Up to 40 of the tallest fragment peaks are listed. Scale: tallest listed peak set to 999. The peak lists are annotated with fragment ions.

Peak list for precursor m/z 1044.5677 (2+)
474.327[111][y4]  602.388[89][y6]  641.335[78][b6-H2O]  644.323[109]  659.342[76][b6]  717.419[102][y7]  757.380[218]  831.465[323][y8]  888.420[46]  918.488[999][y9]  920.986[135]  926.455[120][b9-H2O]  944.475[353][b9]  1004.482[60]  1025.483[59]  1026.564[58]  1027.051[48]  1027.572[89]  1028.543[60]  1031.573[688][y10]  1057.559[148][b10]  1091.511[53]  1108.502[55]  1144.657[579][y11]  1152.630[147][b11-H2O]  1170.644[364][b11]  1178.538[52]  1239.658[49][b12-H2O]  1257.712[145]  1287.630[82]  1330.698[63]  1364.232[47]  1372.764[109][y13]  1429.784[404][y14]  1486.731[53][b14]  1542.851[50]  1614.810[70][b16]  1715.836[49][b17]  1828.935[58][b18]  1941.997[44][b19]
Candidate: MLVDSIGDIIISNDGATILK (very high, 99%)
Modified residues: none | Precursor error: +1.2 ppm | Measured neutral mass: 2087.121 Da

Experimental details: Proteolysis: trypsin. Run on LTQ Orbitrap Velos, fragmented with CID.